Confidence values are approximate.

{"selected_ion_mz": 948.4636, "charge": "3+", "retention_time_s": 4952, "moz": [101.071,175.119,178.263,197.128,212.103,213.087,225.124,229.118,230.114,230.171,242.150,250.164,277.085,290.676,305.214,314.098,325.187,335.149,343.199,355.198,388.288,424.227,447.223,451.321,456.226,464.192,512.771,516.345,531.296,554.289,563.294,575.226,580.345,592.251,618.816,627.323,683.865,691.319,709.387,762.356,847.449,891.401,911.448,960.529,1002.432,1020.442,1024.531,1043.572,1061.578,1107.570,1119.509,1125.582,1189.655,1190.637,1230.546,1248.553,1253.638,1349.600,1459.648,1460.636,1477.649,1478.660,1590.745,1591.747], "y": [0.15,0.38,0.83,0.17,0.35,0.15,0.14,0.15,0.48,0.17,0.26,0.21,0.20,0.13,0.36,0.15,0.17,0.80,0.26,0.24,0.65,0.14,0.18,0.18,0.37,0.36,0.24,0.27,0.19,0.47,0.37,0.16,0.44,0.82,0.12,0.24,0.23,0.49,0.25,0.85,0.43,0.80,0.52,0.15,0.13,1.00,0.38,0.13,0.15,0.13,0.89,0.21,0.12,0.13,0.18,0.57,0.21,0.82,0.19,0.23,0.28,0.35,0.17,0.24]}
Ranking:
1. K(tmtpro)M(ox)ESDLTQLQTEVEEAVQEC(cam)R | firm
Monoisotopic mass: 2842.3649 Da
Bonds covered: 18 of 20
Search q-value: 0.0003
Source protein: Myosin-6 (Myh6, Q02566)
Neutral mass: 2842.369 Da
Order taken from the database: K1-M2, S4-D5
Peak assignments:
101.071,Q immonium
175.119,y1
212.103,internal TQ-H2O
229.118,internal DL
230.114,internal TQ
242.150,internal QL
277.085,internal M(ox)E
290.676,b2 2+
305.214,whole tag
325.187,internal LTQ-H2O
335.149,y2
343.199,internal LTQ
355.198,b3 2+
447.223,b5-H2O 2+
456.226,b5 2+
464.192,y3
512.771,b6 2+
516.345,b2-CH4SO
554.289,b7-H2O 2+
563.294,b7 2+
575.226,y4-NH3
580.345,b2
592.251,y4
627.323,b8 2+
683.865,b9 2+
691.319,y5
709.387,b3
762.356,y6
847.449,b5-CH4SO
891.401,y7
911.448,b5
960.529,b6-CH4SO
1002.432,y8-H2O
1020.442,y8
1024.531,b6
1061.578,b7-CH4SO
1107.570,b7-H2O
1119.509,y9
1125.582,b7
1230.546,y10-H2O
1248.553,y10
1253.638,b8
1349.600,y11
1459.648,y12-H2O
1460.636,y12-NH3
1477.649,y12
1478.660,y12 isotope
1590.745,y13
1591.747,y13 isotope

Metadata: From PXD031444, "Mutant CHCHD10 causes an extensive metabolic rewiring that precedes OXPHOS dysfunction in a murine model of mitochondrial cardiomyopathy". Sampled organism(s): Mus musculus. Sample conditions: material: heart. The proteins underwent trypsin digestion. Which instrument and fragmentation? Orbitrap Fusion Lumos and HCD.